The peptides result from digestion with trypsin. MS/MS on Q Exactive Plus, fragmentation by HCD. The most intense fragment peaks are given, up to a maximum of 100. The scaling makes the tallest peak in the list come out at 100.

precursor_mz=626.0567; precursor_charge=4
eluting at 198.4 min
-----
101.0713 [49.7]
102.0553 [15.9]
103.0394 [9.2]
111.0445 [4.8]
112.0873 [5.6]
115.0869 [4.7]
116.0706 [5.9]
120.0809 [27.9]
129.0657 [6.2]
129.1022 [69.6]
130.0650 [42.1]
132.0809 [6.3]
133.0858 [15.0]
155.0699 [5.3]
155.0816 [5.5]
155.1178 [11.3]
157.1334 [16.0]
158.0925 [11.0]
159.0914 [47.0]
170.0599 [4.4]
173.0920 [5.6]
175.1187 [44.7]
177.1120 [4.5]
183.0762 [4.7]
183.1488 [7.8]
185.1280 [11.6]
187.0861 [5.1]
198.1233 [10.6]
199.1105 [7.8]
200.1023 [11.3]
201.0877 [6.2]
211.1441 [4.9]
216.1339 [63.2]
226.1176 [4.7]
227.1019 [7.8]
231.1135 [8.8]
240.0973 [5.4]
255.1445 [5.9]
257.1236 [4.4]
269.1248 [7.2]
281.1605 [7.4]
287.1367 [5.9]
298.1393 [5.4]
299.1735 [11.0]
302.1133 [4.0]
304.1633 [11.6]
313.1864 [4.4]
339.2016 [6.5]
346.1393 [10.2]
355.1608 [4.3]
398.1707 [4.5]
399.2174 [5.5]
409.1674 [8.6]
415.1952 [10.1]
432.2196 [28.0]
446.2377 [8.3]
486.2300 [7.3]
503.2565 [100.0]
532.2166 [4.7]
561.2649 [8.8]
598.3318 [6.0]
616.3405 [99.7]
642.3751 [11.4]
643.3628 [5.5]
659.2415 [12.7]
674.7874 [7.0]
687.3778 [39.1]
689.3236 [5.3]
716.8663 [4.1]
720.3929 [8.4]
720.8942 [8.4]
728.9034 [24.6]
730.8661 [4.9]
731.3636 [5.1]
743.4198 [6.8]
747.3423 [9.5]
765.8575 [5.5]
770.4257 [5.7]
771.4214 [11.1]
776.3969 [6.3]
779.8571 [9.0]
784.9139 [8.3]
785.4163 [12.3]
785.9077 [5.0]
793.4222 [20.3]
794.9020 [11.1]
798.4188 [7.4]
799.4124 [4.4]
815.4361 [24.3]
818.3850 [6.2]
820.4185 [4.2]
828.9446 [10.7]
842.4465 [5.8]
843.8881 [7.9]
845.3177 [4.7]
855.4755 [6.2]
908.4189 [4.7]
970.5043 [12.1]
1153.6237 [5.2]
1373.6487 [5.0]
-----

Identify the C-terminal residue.
That is arginine (R).

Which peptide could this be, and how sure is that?
SKT(ph)FDWAEFRPIQQALAQER, fairly high, 85%; S(ph)KTFDWAEFRPIQQALAQER, very low, 15%

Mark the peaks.
101.0713 -> Q immonium, 102.0553 -> E immonium, 112.0873 -> R-NH3 immonium, 120.0809 -> F immonium, 157.1334 -> int AL-CO, 158.0925 -> y1-NH3, 159.0914 -> W immonium, 173.0920 -> int AE-CO, 175.1187 -> y1, 183.0762 -> int AE-H2O, 183.1488 -> int PI-CO, 185.1280 -> int AL, 198.1233 -> b2-H2O, 199.1105 -> b2-NH3, 200.1023 -> int QA, 201.0877 -> int AE, 211.1441 -> int PI, 216.1339 -> b2, 257.1236 -> int QQ, 287.1367 -> y2-NH3, 299.1735 -> b3-H3PO4, 302.1133 -> int DW, 304.1633 -> y2, 313.1864 -> int QAL, 339.2016 -> int PIQ, 399.2174 -> y7-H2O(2+), 415.1952 -> y3-NH3, 432.2196 -> y3, 446.2377 -> b4-H3PO4, 486.2300 -> y4-NH3, 503.2565 -> y4, 561.2649 -> b5-H3PO4, 598.3318 -> y5-H2O, 616.3405 -> y5, 659.2415 -> b5, 674.7874 -> b10(2+), 687.3778 -> y6, 720.3929 -> y12-NH3(2+), 720.8942 -> y12-NH3(2+) M+1, 728.9034 -> y12(2+), 730.8661 -> b12-H3PO4(2+), 731.3636 -> b12-H3PO4(2+) M+1, 747.3423 -> b6-H3PO4, 779.8571 -> b12(2+), 784.9139 -> y13-NH3(2+), 785.4163 -> y13-NH3(2+) M+1, 793.4222 -> y13(2+), 794.9020 -> b13-H3PO4(2+), 815.4361 -> y7, 818.3850 -> b7-H3PO4, 828.9446 -> y14(2+), 843.8881 -> b13(2+), 845.3177 -> b6, 1153.6237 -> y10

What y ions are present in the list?
y1, y2, y3, y4, y5, y6, y7, y10, y12, y13 and y14.

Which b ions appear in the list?
b2, b5, b6, b10, b12 and b13.